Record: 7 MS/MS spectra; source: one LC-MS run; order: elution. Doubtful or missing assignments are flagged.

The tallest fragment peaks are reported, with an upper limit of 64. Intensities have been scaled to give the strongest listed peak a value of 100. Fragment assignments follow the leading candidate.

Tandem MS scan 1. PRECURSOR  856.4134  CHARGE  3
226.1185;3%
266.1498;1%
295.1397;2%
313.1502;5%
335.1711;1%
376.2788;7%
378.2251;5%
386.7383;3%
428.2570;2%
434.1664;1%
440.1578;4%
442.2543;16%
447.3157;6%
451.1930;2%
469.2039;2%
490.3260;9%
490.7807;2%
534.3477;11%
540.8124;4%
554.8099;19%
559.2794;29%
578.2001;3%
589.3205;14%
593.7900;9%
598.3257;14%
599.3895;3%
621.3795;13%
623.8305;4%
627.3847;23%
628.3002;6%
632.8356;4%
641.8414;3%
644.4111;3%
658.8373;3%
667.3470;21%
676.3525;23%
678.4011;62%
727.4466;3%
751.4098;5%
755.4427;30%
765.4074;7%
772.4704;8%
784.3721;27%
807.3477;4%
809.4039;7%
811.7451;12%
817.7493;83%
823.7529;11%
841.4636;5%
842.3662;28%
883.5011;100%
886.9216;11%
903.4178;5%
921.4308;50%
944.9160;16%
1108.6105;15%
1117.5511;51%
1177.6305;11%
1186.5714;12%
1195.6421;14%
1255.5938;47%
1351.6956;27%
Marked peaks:
  376.2788 y1 +K[TMT6plex]
  447.3157 y2 +A
  534.3477 y3 +S
  621.3795 y4 +S
  678.4011 y5 +G
  921.4308 y6 +Y[Phospho]
  1117.5511 y8 +PV
  559.2794 y8++
  842.3662 y13++
  490.3260 b2 +[TMT6plex]-FI
  627.3847 b3 +H
  755.4427 b4 +Q
  378.2251 b4++
  883.5011 b5 +Q
  442.2543 b5++
  490.7807 b6++ +P
  1108.6105 b7 +Q
  554.8099 b7++
  1195.6421 b8 +S
  598.3257 b8++
  641.8414 b9++ +S
  944.9160 b13++
  903.4178 y6-H2O
  1186.5714 y9-H3PO4
  593.7900 y9-H3PO4++
  1177.6305 b8-H2O
  589.3205 b8-H2O++
  632.8356 b9-H2O++
  1351.6956 b10-H3PO4
  676.3525 b10-H3PO4++
  599.3895 a3
  727.4466 a4
  226.1185 QP internal
  295.1397 PQS-H2O internal
  313.1502 PQS internal
  440.1578 PVY[Phospho] internal
What it could be:
#1 [TMT6plex]-FIHQQPQSSS[Phospho]PVY[Phospho]GSSAK[TMT6plex] isolated at M+1: 0.95
Explained intensity: 70%
Cleavages seen: 15 of 17
Neutral mass: 2566.218 Da (M+1 peak)

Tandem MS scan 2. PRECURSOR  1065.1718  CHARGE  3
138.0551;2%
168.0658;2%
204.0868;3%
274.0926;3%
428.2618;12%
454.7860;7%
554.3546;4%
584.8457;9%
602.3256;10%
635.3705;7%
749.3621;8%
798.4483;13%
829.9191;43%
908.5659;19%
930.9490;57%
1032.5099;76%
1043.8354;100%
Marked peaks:
  428.2618 y4
  602.3256 y6 +SS
  749.3621 y7 +M[Oxidation]
  908.5659 b4
  454.7860 b4++
  584.8457 b6++ +PY
  635.3705 b7++ +T
  829.9191 b11++
  930.9490 b13++ +SD
  798.4483 y8-CH4SO
What it could be:
#1 [TMT6plex]-SYK[TMT6plex]APYTC[Carbamidomethyl]GGDSDQY[Phospho]VLM[Oxidation]SSPVGR isolated at M+1: 0.85
#2 something else: 0.15
Explained intensity: 49%
Cleavages seen: 8 of 23
Neutral mass: 3192.494 Da (M+1 peak)

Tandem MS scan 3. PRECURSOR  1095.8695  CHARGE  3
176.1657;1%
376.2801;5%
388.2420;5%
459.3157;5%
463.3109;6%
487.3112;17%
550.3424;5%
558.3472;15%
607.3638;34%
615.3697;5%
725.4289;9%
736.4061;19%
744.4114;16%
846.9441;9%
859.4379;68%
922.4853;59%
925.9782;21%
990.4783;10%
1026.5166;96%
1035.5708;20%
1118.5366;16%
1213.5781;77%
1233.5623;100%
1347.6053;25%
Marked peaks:
  376.2801 y1 +K[TMT6plex]
  463.3109 y2 +S
  550.3424 y3 +S
  607.3638 y4 +G
  736.4061 y5 +E
  922.4853 y6 +W
  1035.5708 y7 +I
  725.4289 y9++ +GK[TMT6plex]
  846.9441 y10++ +Y[Phospho]
  925.9782 y12++ +GT
  1026.5166 y14++ +NS
  1213.5781 y17++ +MQD
  388.2420 b2 +[TMT6plex]-TG
  487.3112 b3 +V
  558.3472 b4 +A
  615.3697 b5 +G
  744.4114 b6 +E
  859.4379 b7 +D
  990.4783 b8 +M
  1118.5366 b9 +Q
  1233.5623 b10 +D
  1347.6053 b11 +N
  459.3157 a3
What it could be:
#1 [TMT6plex]-TGVAGEDMQDNSGTY[Phospho]GK[TMT6plex]IWEGSSK[TMT6plex] isolated at M+1: 0.85
#2 [TMT6plex]-TGVAGEDMQDNSGT[Phospho]YGK[TMT6plex]IWEGSSK[TMT6plex] isolated at M+1: 0.10
Explained intensity: 100%
Cleavages seen: 20 of 23
Neutral mass: 3284.587 Da (M+1 peak)

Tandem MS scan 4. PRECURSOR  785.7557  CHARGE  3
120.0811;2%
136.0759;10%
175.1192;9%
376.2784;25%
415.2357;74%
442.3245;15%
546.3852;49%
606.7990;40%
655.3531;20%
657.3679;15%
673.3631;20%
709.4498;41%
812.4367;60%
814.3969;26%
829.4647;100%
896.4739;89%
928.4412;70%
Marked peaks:
  175.1192 y1 +R
  829.4647 y8
  415.2357 y8++
  657.3679 y13++
  442.3245 b2 +[TMT6plex]-LV
  814.3969 b4 +Y[Phospho]E
  928.4412 b5 +N
  812.4367 y8-NH3
  136.0759 Imm-Y
What it could be:
#1 [TMT6plex]-LVY[Phospho]ENINGLSIPSASGVRR isolated at M+1: 0.90
Explained intensity: 57%
Cleavages seen: 6 of 18
Neutral mass: 2354.245 Da (M+1 peak)

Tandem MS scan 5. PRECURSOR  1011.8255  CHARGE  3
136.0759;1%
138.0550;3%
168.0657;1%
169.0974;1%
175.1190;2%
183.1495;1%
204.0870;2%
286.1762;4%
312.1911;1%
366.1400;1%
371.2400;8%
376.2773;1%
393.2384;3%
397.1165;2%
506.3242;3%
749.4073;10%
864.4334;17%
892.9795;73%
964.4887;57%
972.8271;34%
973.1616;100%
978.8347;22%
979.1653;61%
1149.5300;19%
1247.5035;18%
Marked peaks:
  175.1190 y1 +R
  371.2400 y3 +PV
  892.9795 y14++
  393.2384 b1 +[TMT6plex]-Y
  506.3242 b2 +L
  749.4073 b4 +QD
  864.4334 b5 +D
  1247.5035 b8 +T[Phospho]SD
  1149.5300 b8-H3PO4
  136.0759 Imm-Y
What it could be:
#1 [TMT6plex]-YLQDDT[Phospho]SDPTY[Phospho]TSSLGGK[TMT6plex]IPVR isolated at M+2: 0.40
#2 [TMT6plex]-YLQDDTS[Phospho]DPTY[Phospho]TSSLGGK[TMT6plex]IPVR isolated at M+2: 0.30
#3 something else: 0.30
Neutral mass: 3032.455 Da (M+2 peak)

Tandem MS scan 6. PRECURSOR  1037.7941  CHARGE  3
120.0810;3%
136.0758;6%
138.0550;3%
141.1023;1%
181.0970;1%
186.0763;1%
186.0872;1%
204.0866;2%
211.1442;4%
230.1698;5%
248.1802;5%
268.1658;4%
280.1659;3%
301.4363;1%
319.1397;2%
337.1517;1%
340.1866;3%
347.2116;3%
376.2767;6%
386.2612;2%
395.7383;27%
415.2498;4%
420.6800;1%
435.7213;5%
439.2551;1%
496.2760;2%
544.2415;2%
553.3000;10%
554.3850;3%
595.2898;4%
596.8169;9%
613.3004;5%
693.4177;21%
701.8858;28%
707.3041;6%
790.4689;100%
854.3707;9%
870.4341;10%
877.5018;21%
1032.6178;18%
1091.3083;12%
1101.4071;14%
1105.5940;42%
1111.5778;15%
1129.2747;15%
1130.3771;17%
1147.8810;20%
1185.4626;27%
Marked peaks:
  376.2767 y1 +K[TMT6plex]
  693.4177 y4 +PGY
  347.2116 y4++
  790.4689 y5 +P
  395.7383 y5++
  877.5018 y6 +S
  439.2551 y6++
  1105.5940 y8 +PM
  553.3000 y8++
  596.8169 y9++ +S
  701.8858 y11++ +PL
  544.2415 b2 +[TMT6plex]-Y[Phospho]A
  707.3041 b3 +Y
  854.3707 b4 +F
  1185.4626 b7 +NGC[Carbamidomethyl]
  211.1442 PL internal
  319.1397 FNG internal
  613.3004 PLSPMS internal
  120.0810 Imm-F
  136.0758 Imm-Y
  230.1698 cleaved tag
What it could be:
#1 [TMT6plex]-Y[Phospho]AYFNGC[Carbamidomethyl]SS[Phospho]PTAPLSPMSPPGYK[TMT6plex] isolated at M+1: 0.55
#2 [TMT6plex]-Y[Phospho]AYFN[Deamidated]GC[Carbamidomethyl]S[Phospho]SPTAPLSPMSPPGYK[TMT6plex]: 0.15
#3 [TMT6plex]-Y[Phospho]AYFNGC[Carbamidomethyl]SSPT[Phospho]APLSPMSPPGYK[TMT6plex] isolated at M+1: 0.05
#4 [TMT6plex]-Y[Phospho]AYFNGC[Carbamidomethyl]S[Phospho]SPTAPLSPMSPPGYK[TMT6plex] isolated at M+1: 0.05
Neutral mass: 3110.360 Da (M+1 peak)

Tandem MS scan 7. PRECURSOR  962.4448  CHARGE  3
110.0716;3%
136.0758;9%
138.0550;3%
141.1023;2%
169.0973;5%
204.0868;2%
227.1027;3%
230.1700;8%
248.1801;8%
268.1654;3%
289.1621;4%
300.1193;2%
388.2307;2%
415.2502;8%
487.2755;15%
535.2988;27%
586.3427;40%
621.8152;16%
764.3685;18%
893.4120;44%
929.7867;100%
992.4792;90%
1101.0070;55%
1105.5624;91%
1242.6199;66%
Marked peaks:
  289.1621 y3 +GGR
  388.2307 y4 +V
  535.2988 y5 +F
  764.3685 y7 +ND
  893.4120 y8 +E
  992.4792 y9 +V
  1105.5624 y10 +L
  1242.6199 y11 +H
  621.8152 y11++
  1101.0070 y18++
  487.2755 b3-H3PO4
  586.3427 b4-H3PO4
  227.1027 PE internal
  110.0716 Imm-H
  136.0758 Imm-Y
  230.1700 cleaved tag
What it could be:
#1 [TMT6plex]-T[Phospho]SSVPEY[Phospho]VYNLHLVENDFVGGR isolated at M+1: 0.25
#2 [TMT6plex]-TSS[Phospho]VPEY[Phospho]VYNLHLVENDFVGGR isolated at M+1: 0.20
#3 [TMT6plex]-TS[Phospho]SVPEY[Phospho]VYNLHLVENDFVGGR isolated at M+1: 0.15
#4 [TMT6plex]-T[Phospho]SSVPEYVY[Phospho]NLHLVENDFVGGR isolated at M+1: 0.15
#5 something else: 0.25
Neutral mass: 2884.313 Da (M+1 peak)

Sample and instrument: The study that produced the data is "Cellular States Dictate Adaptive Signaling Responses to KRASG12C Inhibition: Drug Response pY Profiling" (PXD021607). Organism of origin: Homo sapiens. The study asks how KRAS G12C mutant lung cancer cell lines adapt their signaling after short-term treatment with the covalent KRAS G12C inhibitor ARS-1620. Phosphotyrosine peptides from untreated and treated cell lines were enriched, TMT-multiplexed and profiled to compare signaling between epithelial and mesenchymal subtypes. Conditions of this sample: material: KRAS G12C lung cancer cell lines; genotype: KRAS G12C; extract: phosphotyrosine peptide enrichment (anti-pY-1000 and IMAC). Enzyme used for proteolysis: trypsin. The mass spectrometer used for acquisition was Q Exactive.